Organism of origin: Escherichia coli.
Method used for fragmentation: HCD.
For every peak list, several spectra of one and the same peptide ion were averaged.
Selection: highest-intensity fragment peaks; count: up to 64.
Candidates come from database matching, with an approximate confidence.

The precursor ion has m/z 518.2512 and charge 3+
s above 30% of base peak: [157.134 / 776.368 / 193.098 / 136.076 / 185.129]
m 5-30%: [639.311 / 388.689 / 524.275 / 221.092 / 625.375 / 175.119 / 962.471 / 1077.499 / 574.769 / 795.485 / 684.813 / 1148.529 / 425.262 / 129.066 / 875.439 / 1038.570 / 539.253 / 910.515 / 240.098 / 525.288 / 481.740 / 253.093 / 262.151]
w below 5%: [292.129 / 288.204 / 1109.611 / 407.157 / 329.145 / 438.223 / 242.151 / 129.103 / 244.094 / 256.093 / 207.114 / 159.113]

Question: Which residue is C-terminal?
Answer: R (arginine).

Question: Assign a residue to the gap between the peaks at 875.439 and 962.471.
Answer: The step is 87.032; serine (S) has residue mass 87.032 and matches it.

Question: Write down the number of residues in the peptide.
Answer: 14 residues in total.

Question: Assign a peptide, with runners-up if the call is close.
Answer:
  AIGYADSVHDYVSR | high

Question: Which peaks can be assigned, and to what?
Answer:
mz,ion
136.08,imm. Y
157.13,a2
175.12,y1
185.13,b2
193.10,int GY-CO
221.09,int GY
242.15,b3
253.09,int HD
262.15,y2
292.13,int GYA
388.69,y6 2+
407.16,int GYAD
438.22,y7 2+
481.74,y8 2+
539.25,y9 2+
574.77,y10 2+
639.31,y5
684.81,y12 2+
776.37,y6
875.44,y7
962.47,y8
1077.50,y9
1148.53,y10